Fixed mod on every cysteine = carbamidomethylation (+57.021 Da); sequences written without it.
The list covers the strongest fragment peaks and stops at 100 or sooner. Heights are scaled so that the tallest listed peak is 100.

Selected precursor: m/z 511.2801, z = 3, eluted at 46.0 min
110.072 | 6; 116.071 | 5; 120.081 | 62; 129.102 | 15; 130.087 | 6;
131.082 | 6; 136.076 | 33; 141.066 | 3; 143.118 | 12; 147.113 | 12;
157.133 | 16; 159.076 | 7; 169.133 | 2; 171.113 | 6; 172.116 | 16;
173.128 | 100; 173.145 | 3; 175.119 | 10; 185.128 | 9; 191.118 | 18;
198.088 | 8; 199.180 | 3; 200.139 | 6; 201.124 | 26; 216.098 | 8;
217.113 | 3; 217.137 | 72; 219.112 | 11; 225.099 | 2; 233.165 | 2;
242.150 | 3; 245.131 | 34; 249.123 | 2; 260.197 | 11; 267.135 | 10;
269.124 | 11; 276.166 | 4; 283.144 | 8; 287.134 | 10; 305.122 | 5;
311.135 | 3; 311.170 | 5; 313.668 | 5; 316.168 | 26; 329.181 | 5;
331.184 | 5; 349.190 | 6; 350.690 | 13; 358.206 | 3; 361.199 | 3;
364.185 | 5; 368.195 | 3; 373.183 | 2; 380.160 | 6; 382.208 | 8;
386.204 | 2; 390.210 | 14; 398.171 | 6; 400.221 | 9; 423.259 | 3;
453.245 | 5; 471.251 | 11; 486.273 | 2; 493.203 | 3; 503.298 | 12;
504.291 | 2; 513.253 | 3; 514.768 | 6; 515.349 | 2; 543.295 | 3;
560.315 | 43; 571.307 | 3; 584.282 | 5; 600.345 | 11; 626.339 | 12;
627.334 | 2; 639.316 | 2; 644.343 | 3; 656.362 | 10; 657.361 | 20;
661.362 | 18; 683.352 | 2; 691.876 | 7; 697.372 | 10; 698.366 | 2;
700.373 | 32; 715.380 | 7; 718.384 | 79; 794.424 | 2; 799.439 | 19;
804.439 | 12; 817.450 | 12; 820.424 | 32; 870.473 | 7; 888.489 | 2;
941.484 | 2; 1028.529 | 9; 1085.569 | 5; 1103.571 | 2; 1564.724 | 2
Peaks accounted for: 175.119 y1, 276.166 y2, 390.210 y3, 503.298 y4, 560.315 y5, 661.362 y6, 331.184 y6 2+, 718.384 y7, 817.450 y8, 888.489 y9, 1103.571 y12, 245.131 b2, 316.168 b3, 486.273 b5, 543.295 b6, 644.343 b7, 715.380 b8, 373.183 y3-NH3, 700.373 y7-H2O, 350.690 y7-H2O 2+, 799.439 y8-H2O, 400.221 y8-H2O 2+, 870.473 y9-H2O, 1085.569 y12-H2O, 626.339 b7-H2O, 697.372 b8-H2O, 217.137 a2, 131.082 GT-CO internal, 141.066 GT-H2O internal, 143.118 LG-CO internal, 157.133 LA-CO internal, 159.076 GT internal, 171.113 LG internal, 185.128 LA internal, 198.088 NT-H2O internal, 216.098 NT internal, 242.150 ALG internal, 287.134 GGTA internal, 311.170 LNT-H2O internal, 329.181 LNT internal, 386.204 TGLN internal
Putative peptide: MLALGGTAVGTGLNTR, probability 99%
Mods: none | Chemical formula: C64H114N20O21S | Calculated monoisotopic mass: 1530.8188 Da | Backbone bonds with an ion: 14 of 15 | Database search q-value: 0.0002

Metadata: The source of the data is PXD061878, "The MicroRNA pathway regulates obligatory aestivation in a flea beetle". Species sampled: Psylliodes chrysocephalus. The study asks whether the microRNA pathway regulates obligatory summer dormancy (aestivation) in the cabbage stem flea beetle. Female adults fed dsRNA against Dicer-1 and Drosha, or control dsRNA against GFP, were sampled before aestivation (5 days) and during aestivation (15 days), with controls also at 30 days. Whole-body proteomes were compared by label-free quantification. Sample conditions: material: whole body, adult females (pool of 4). Proteolysis: trypsin. The measurements used Q Exactive as the mass spectrometer and HCD for fragmentation.